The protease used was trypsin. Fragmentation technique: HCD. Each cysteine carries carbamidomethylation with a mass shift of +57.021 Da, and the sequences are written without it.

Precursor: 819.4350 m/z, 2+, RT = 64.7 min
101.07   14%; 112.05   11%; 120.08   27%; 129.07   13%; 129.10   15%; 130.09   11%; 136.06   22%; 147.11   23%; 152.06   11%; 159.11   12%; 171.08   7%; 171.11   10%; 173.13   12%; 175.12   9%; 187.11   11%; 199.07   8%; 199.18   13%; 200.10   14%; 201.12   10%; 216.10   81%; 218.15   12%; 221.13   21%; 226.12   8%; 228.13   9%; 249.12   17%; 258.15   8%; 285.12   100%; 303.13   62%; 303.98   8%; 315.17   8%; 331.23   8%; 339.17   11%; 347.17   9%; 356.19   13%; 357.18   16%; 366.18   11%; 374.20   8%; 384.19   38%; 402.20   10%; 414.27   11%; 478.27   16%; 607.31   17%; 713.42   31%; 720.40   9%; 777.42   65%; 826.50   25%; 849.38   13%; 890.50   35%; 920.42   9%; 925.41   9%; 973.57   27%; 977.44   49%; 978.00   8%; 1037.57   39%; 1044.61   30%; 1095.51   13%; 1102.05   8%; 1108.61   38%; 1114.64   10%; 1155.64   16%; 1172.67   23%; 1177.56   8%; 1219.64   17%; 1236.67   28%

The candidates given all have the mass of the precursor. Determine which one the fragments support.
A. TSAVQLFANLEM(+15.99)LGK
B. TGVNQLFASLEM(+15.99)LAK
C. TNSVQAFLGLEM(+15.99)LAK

Option: C; peptide: TNSVQAFLGLEM(+15.99)LAK.

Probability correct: 99%
Assignments:
| m/z | ion |
|---|---|
| 285.12 | b3-18 |
| 216.10 | b2 |
| 777.42 | y7 |
| 303.13 | b3 |
| 1037.57 | y9 |
| 384.19 | b4-18 |
| 1108.61 | y10 |
| 890.50 | y8 |
| 713.42 | y7-64 |
| 1044.61 | y10-64 |
| 1236.67 | y11 |
| 973.57 | y9-64 |
| 120.08 | Imm-F |
| 826.50 | y8-64 |
| 1172.67 | y11-64 |
| 147.11 | y1 |
| 1219.64 | y11-17 |
| 607.31 | y5 |
| 478.27 | y4 |
| 129.10 | y1-18 |
| 101.07 | Imm-Q |
| 200.10 | int QA |
| 218.15 | y2 |
| 159.11 | int SV-28 |
| 187.11 | int SV |
| 130.09 | y1-17 |
| 414.27 | y4-64 |
| 171.11 | int LG |
| 201.12 | y2-17 |
| 402.20 | b4 |
| 347.17 | int QAF |
| 720.40 | y6 |
| 228.13 | int VQ |
| 374.20 | a4 |
| 315.17 | int SVQ |
| 331.23 | y3 |
| 199.07 | b2-17 |